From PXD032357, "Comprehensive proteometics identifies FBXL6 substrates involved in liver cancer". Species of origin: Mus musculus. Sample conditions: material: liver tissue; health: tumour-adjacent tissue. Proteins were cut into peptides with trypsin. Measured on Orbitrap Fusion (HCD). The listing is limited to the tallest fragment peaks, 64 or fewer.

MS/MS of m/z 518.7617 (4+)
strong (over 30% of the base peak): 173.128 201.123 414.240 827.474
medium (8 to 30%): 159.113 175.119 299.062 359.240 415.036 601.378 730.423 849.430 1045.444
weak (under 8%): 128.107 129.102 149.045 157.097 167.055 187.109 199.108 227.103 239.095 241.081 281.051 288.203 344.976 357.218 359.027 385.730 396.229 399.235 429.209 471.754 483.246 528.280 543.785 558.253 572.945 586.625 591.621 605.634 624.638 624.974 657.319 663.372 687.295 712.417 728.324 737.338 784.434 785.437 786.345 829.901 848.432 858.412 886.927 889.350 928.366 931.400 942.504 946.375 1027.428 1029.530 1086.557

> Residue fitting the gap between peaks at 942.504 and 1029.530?
For a gap of 87.026, the match is serine (S), with residue mass 87.032.

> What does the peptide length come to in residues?
It contains 17 residues.

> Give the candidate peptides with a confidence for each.
TVVGK[GG]EEEGSDPEK[GG]ALR
Estimated probability: 85%
Next best: something unlisted, 15%

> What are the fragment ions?
VG-CO internal (129.102); VG internal (157.097); a2 (173.128); y1 (175.119); PE-CO internal (199.108); b2 (201.123); PE internal (227.103); y2 (288.203); b4 (357.218); y3 (359.240); VGK[GG] internal (399.235); y6²⁺ (414.240); GK[GG]E internal (429.209); y7²⁺ (471.754); VGK[GG]E internal (528.280); y9²⁺ (543.785); GK[GG]EE internal (558.253); y14³⁺ (591.621); y4 (601.378); y15³⁺ (624.638); y15³⁺+i (624.974); y5-H2O (712.417); y5 (730.423); y12²⁺ (737.338); y6 (827.474); y13²⁺ (858.412); y14²⁺ (886.927); y7 (942.504); y8 (1029.530); y9 (1086.557)

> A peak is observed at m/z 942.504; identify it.
m/z 942.504 is due to y7, that is, the last 7 residues (DPEKALR), charge 1+.

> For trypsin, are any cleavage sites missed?
Missed sites: 0.

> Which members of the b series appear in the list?
b2 and b4.

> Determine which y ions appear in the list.
y1, y2, y3, y4, y5, y6, y7, y8, y9, y12, y13, y14 and y15.